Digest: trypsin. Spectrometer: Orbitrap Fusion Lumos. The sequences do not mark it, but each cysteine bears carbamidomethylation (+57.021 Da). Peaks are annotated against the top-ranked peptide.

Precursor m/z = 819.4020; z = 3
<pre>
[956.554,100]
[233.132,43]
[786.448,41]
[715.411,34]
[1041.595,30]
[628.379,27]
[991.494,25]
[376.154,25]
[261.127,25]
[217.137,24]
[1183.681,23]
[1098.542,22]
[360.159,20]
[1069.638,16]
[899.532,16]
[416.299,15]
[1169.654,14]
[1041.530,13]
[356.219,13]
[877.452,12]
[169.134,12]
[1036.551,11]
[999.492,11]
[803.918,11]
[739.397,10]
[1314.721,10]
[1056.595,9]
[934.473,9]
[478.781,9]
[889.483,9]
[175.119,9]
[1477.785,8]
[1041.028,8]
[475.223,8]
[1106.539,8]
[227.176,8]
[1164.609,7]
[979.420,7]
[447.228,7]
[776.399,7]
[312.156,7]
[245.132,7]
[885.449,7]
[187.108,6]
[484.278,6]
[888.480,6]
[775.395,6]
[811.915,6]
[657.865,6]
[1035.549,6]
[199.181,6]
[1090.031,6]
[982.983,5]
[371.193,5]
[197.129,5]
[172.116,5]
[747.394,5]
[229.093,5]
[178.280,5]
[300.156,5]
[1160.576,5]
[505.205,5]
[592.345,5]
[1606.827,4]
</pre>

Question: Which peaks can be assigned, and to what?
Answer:
175.119  y1+
416.299  y3+
628.379  y5+
715.411  y6+
786.448  y7+
899.532  y8+
956.554  y9+
478.781  y9++
1069.638  y10+
1183.681  y11+
592.345  y11++
1314.721  y12+
657.865  y12++
1477.785  y13+
739.397  y13++
1606.827  y14+
803.918  y14++
877.452  y15++
934.473  y16++
991.494  y17++
1041.028  y18++
1098.542  y19++
261.127  b2+
376.154  b3+
475.223  b4+
979.420  b8+
982.983  y17-NH3++
1090.031  y19-NH3++
197.129  b2-CH4SO+
312.156  b3-CH4SO+
233.132  a2+
447.228  a4+
229.093  NN internal
505.205  NNFE internal
1041.530  y18++ 13C

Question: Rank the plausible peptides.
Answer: M[+15.9949]LDVNNFEYMNIGLASPDKIR, very high

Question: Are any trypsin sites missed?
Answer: The peptide has 1, after K19.

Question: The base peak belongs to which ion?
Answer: m/z 956.554 is labelled y9+, which refers to the last 9 residues (GLASPDKIR), charge 1+.